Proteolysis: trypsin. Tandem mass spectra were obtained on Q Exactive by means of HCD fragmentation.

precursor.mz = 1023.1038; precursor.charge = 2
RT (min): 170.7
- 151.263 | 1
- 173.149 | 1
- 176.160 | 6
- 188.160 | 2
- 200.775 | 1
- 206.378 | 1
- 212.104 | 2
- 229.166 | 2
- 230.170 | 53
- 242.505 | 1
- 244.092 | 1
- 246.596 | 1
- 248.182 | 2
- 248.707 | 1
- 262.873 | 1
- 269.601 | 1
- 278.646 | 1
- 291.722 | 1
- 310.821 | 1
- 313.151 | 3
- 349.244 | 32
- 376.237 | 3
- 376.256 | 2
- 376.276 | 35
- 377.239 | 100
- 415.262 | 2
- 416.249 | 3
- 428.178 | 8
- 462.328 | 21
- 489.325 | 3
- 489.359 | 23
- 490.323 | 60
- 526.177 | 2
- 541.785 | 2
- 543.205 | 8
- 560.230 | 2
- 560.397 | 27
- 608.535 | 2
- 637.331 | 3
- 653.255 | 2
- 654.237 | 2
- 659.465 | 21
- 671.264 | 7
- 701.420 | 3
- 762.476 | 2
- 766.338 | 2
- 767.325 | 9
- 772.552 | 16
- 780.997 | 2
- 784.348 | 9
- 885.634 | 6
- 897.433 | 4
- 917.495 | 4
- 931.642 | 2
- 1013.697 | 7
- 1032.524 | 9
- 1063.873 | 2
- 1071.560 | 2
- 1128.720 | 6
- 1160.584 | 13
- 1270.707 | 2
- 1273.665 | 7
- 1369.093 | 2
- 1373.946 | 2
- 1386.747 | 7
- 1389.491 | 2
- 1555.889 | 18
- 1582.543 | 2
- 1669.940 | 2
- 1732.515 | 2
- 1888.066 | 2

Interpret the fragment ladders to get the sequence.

Precursor at m/z 1023.1038 and 2+, hence neutral mass 2044.193 Da.

y series, read from the C-terminus, starting from water plus a proton (19.018):
y1 376.276: +357.258 = K(+229.16)
y2 489.359: +113.083 = L/I
y3 560.397: +71.038 = A
y4 659.465: +99.068 = V
y5 772.552: +113.087 = L/I
y6 885.634: +113.082 = L/I
y7 1013.697: +128.063 = Q
y8 1128.720: +115.023 = D
y ion 1555.889: +427.169 = a gap that this step does not resolve
Last y -> MH+ (whole peptide): 489.31 = maybe F + L/I, after taking off the terminal +229.16; order not shown

Reading from the N-terminal end, the b series starts at a proton (1.007):
b1 377.239: +376.232 = F with the terminal +229.16
b2 490.323: +113.084 = L/I
b4 701.420: +211.097 = maybe N + P; order not shown
b6 917.495: +216.075 = maybe D + T, or E + S; order not shown
b7 1032.524: +115.029 = D
b8 1160.584: +128.060 = Q
b9 1273.665: +113.081 = L/I
b10 1386.747: +113.082 = L/I
b ion 1669.940: +283.193 = a gap that this step does not resolve
MH+ - H2O - last b ion: 357.25 = K(+229.16)

Combined: (+229.16)-FL<211.097><216.075>DQLLVALK(+229.16). These steps give only the mass of each gap. Mass does not tell L from I, so L stands for either.

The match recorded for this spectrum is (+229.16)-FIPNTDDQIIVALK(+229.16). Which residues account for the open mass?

PN weighs 211.096, for the gap of 211.097.
TD weighs 216.075, for the gap of 216.075.
Peptide mass: 2044.197 Da (calculated).

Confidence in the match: 99%
Marked peaks: 212.104 PN internal | 230.170 whole tag | 244.092 DQ internal | 313.151 PNT internal | 349.244 a1 | 376.276 y1 | 377.239 b1 | 428.178 PNTD internal | 462.328 a2 | 489.359 y2 | 490.323 b2 | 543.205 PNTDD internal | 560.397 y3 | 659.465 y4 | 671.264 PNTDDQ internal | 701.420 b4 | 772.552 y5 | 885.634 y6 | 917.495 b6 | 1013.697 y7 | 1032.524 b7 | 1128.720 y8 | 1160.584 b8 | 1273.665 b9 | 1386.747 b10 | 1555.889 y12 | 1669.940 b13